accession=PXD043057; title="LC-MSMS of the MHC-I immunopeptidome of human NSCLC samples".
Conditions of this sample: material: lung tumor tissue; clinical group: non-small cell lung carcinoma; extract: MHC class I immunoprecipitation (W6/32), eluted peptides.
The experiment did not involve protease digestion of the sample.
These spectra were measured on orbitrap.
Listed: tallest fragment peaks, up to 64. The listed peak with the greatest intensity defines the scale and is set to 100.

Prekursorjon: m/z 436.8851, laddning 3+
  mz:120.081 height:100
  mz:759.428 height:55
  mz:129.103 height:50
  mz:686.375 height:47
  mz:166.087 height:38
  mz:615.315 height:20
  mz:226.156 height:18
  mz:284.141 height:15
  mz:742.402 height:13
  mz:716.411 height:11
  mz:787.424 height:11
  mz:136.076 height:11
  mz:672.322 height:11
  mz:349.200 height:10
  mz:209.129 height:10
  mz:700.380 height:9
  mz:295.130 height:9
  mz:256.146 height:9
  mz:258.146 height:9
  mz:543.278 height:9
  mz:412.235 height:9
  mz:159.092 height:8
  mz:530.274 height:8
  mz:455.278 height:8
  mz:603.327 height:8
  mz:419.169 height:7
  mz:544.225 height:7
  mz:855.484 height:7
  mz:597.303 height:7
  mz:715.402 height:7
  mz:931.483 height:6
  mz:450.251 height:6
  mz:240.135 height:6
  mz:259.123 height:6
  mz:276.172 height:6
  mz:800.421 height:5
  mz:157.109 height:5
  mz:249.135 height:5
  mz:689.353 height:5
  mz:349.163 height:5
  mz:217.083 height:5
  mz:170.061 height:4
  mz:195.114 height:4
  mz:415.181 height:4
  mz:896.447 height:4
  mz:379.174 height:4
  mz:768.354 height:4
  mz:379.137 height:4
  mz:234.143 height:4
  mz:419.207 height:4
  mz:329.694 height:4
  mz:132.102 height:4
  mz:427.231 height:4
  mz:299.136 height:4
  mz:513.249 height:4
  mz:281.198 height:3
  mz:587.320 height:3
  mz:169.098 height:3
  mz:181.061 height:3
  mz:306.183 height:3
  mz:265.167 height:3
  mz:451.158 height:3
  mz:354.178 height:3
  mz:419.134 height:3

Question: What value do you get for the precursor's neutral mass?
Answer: The m/z less the proton mass (1.00728), all multiplied by 3, is 1307.633 Da.

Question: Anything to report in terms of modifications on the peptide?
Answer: No.

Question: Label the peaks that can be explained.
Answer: 120.081 (F immonium), 159.092 (W immonium), 166.087 (y1), 209.129 (b2-17), 226.156 (b2), 412.235 (b3), 415.181 (internal PWM), 513.249 (b8-17^2+), 543.278 (b4), 544.225 (internal PWME), 672.322 (b5), 800.421 (b6), 896.447 (b7-18)

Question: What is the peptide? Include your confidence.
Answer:
  KPWMEKNQTF (confidence 99%)

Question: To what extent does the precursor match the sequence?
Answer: The m/z calculates to 436.8850, so the error is +0.2 ppm.

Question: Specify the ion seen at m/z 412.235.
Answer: The peak at m/z 412.235 is the ion b3, which here means the first 3 residues (KPW), charge 1+.